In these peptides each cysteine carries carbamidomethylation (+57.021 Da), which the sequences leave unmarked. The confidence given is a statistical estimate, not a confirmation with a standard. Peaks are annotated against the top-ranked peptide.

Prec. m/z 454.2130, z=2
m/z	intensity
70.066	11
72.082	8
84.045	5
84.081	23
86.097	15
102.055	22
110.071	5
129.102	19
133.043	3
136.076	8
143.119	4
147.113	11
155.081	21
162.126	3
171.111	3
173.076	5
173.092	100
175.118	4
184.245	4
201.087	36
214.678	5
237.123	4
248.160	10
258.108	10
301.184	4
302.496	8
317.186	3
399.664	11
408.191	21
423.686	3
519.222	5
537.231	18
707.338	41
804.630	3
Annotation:
m/z 147.11: y1 +K
m/z 248.16: y2 +T
m/z 408.19: y3 +C
m/z 537.23: y4 +E
m/z 707.34: y6 +GL
m/z 201.09: b2 +AE
m/z 258.11: b3 +G
m/z 129.10: y1-H2O
m/z 519.22: y4-H2O
m/z 173.09: a2
m/z 143.12: int GL-CO
m/z 171.11: int GL
m/z 84.05: imm. E-H2O
m/z 84.08: imm. K-NH3
m/z 86.10: imm. L/I
m/z 102.06: imm. E
m/z 133.04: imm. C(cam)
Best match: AEGLECTK
Confidence: 99%
Chemical formula: C36H62N10O15S; Precursor mass error: -0.3 ppm; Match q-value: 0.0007; From protein: von Willebrand factor (VWF, P04275); Residues: 783-790; Protein's organism: Homo sapiens; Observed mass: 906.411 Da; Order not shown by the fragments: A1-E2

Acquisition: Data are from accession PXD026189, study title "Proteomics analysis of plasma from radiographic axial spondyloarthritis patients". The sample derives from Homo sapiens. Plasma proteomics of biologic-naive axial spondyloarthritis patients before and during treatment with the TNF inhibitor adalimumab, sampled at baseline, day 3-5, week 2 and week 14. Patients were classified as responders or non-responders by ASAS20 at week 14 to find markers of treatment effect and response. Protein digestion was performed with trypsin. Run on Q Exactive HF.